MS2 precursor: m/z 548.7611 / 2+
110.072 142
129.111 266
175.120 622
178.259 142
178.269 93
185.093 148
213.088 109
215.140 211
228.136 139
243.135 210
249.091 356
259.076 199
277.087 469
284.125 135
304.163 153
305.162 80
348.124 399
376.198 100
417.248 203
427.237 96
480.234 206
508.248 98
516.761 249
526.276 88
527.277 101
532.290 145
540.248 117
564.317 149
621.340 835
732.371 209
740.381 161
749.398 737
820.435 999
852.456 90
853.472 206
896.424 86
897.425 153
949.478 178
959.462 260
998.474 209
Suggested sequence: M(ox)EAQGFLER [confident]
Modifications: oxidation on M1; Monoisotopic mass: 1095.5019 Da; Backbone bonds with an ion: 8 of 8; Protein match: Probable transcriptional regulator protein, MarR family (RHE_CH03623, Q2K458); Protein positions: 108-116; Taxon: Rhizobium etli; Order not shown by the fragments: none
Identified fragments: 175.120 y1, 213.088 b2-CH4SO, 215.140 internal-LE-CO, 243.135 internal-LE, 249.091 a2, 259.076 b2-H2O, 277.087 b2, 284.125 b3-CH4SO, 304.163 y2, 348.124 b3, 417.248 y3, 516.761 precursor-CH4SO 2+, 540.248 precursor-NH3 2+, 564.317 y4, 621.340 y5, 732.371 y6-NH3, 749.398 y6, 820.435 y7, 949.478 y8

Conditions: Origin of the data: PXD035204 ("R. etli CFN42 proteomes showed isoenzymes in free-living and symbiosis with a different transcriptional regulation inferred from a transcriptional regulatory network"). The biological material was derived from Rhizobium etli CFN 42. The sample was digested using trypsin. The instrument was LTQ, and the fragmentation method was HCD.